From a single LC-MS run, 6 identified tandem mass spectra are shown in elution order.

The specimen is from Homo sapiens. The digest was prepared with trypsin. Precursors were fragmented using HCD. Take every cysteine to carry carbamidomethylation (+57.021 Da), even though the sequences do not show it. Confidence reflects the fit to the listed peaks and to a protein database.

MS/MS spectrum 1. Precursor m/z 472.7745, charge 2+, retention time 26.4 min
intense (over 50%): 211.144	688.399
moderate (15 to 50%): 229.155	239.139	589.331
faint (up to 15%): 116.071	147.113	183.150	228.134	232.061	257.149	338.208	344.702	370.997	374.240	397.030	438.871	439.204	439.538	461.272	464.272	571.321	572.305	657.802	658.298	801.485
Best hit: [+42.0106]-TIVQSGGIK
Certainty: secure
Assignments: 688.399 y(7); 239.139 b(2)-H2O; 589.331 y(6); 229.155 a(2); 344.702 y(7)^2+; 461.272 y(5); 257.149 b(2); 572.305 y(6)-NH3; 338.208 b(3)-H2O; 116.071 a(1); 374.240 y(4); 571.321 y(6)-H2O; 801.485 y(8); 147.113 y(1); 228.134 internal VQ

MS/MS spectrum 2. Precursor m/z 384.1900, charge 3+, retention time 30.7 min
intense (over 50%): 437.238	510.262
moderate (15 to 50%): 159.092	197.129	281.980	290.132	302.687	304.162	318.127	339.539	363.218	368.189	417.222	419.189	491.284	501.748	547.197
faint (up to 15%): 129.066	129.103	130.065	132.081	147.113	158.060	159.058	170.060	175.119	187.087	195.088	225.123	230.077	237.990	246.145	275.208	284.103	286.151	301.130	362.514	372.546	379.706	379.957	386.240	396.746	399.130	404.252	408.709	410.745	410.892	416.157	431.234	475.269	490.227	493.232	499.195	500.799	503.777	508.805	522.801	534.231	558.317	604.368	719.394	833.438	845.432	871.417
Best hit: MWNDLSEKK
Certainty: secure
Assignments: 510.262 y(8)^2+; 501.748 y(8)-NH3^2+; 491.284 y(4); 417.222 y(7)^2+; 290.132 a(2); 547.197 b(4); 159.092 imm. W; 302.687 y(5)^2+; 318.127 b(2); 129.103 y(1)-H2O; 275.208 y(2); 719.394 y(6); 833.438 y(7); 604.368 y(5); 147.113 y(1); 416.157 internal WND; 404.252 y(3); 230.077 internal ND; 246.145 y(4)^2+; 408.709 y(7)-NH3^2+; 386.240 y(3)-H2O; 301.130 internal WN

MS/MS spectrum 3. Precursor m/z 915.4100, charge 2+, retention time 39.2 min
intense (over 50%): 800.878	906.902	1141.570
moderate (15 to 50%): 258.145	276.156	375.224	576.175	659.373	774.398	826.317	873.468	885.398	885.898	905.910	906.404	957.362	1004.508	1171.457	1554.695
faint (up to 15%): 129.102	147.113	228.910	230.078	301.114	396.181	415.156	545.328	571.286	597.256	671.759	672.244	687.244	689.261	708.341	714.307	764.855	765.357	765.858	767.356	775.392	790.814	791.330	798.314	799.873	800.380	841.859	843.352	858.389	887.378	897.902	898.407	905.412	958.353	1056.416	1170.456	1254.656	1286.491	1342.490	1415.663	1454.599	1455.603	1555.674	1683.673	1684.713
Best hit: NDAN[+0.9840]CIHMVDNGIVEK
Certainty: secure
Assignments: 906.902 p-NH3^2+; 1141.570 y(10); 800.878 y(14)^2+; 906.404 p-H2O^2+; 659.373 y(6); 375.224 y(3); 1004.508 y(9); 276.156 y(2); 1171.457 b(10); 873.468 y(8); 774.398 y(7); 826.317 b(7); 576.175 b(5); 258.145 y(2)-H2O; 957.362 b(8); 1056.416 b(9); 230.078 b(2); 1254.656 y(11); 147.113 y(1); 545.328 y(5); 765.858 y(13)^2+ iso1; 671.759 b(12)^2+; 301.114 b(3); 129.102 y(1)-H2O; 765.357 y(13)^2+; 689.261 b(6); 1455.603 b(13); 571.286 y(10)^2+; 858.389 y(15)^2+

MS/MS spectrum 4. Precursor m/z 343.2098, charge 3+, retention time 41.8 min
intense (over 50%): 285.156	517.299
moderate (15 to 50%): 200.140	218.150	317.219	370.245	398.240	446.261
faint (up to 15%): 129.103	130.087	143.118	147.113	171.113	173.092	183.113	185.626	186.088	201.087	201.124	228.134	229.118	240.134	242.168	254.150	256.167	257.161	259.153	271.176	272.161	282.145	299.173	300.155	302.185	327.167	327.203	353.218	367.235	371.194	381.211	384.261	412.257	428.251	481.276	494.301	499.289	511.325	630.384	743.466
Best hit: VANIIAEVAK
Certainty: secure
Assignments: 517.299 y(5); 285.156 b(3); 370.245 a(4); 398.240 b(4); 218.150 y(2); 317.219 y(3); 446.261 y(4); 200.140 y(2)-H2O; 300.155 internal AEV; 201.087 internal AE; 147.113 y(1); 171.113 b(2); 129.103 y(1)-H2O; 428.251 y(4)-H2O; 186.088 internal AN; 173.092 internal AE-CO; 630.384 y(6); 299.173 internal ANI; 130.087 y(1)-NH3; 371.194 internal AEVA; 143.118 a(2); 511.325 b(5); 228.134 internal NI; 499.289 y(5)-H2O; 259.153 y(5)^2+; 201.124 y(2)-NH3; 282.145 internal AEV-H2O; 412.257 internal ANII; 494.301 b(5)-NH3; 257.161 a(3); 381.211 b(4)-NH3; 743.466 y(7); 229.118 internal EV

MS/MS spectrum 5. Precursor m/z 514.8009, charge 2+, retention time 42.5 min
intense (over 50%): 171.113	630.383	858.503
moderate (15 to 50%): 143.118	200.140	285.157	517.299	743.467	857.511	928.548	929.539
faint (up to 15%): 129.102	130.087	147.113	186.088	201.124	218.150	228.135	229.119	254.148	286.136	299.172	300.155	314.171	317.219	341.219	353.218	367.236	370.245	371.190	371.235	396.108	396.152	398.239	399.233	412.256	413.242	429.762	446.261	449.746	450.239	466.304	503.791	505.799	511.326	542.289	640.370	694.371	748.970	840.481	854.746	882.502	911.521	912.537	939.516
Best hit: VANIIAEVAK picked at isotope +1
Certainty: probable
Assignments: 630.383 y(6); 171.113 b(2); 857.511 y(8); 517.299 y(5); 143.118 a(2); 285.157 b(3); 743.467 y(7); 200.140 y(2)-H2O; 928.548 y(9); 370.245 a(4); 398.239 b(4); 228.135 internal NI; 317.219 y(3); 218.150 y(2); 446.261 y(4); 186.088 internal AN; 505.799 p-NH3^2+; 147.113 y(1); 911.521 y(9)-NH3; 201.124 y(2)-NH3; 413.242 internal IAEV; 840.481 y(8)-NH3; 300.155 internal AEV; 412.256 internal ANII; 299.172 internal ANI; 341.219 internal NII; 314.171 internal IAE; 511.326 b(5); 129.102 y(1)-H2O; 130.087 y(1)-NH3; 694.371 b(7)-NH3; 229.119 internal EV

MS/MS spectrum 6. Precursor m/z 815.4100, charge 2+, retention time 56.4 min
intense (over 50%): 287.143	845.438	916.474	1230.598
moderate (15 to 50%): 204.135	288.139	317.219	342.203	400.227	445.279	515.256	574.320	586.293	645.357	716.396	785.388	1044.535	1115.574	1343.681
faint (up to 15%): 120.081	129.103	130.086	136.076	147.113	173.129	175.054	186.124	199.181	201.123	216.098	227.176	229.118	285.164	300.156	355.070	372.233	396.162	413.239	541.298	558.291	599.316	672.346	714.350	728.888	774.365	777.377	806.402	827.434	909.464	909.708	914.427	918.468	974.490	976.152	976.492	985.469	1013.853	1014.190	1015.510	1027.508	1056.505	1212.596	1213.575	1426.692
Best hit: [+42.0106]-MLIDAQAEAAEQLGK
Certainty: secure
Assignments: 287.143 b(2); 1230.598 y(12); 916.474 y(9); 845.438 y(8); 400.227 b(3); 204.135 y(2); 716.396 y(7); 1044.535 y(10); 342.203 internal LID; 586.293 b(5); 515.256 b(4); 785.388 b(7); 1115.574 y(11); 645.357 y(6); 574.320 y(5); 445.279 y(4); 317.219 y(3); 1343.681 y(13); 1027.508 y(10)-NH3; 372.233 a(3); 714.350 b(6); 558.291 y(11)^2+; 672.346 y(13)^2+; 199.181 internal LI-CO; 147.113 y(1); 914.427 b(8); 985.469 b(9); 129.103 y(1)-H2O; 300.156 internal IDA; 1213.575 y(12)-NH3; 227.176 internal LI; 806.402 p-H2O^2+; 201.123 internal ID-CO; 1426.692 b(13); 1212.596 y(12)-H2O; 728.888 y(14)^2+; 186.124 y(2)-H2O; 827.434 y(8)-H2O; 413.239 internal LIDA; 229.118 internal ID; 130.086 y(1)-NH3; 1056.505 b(10)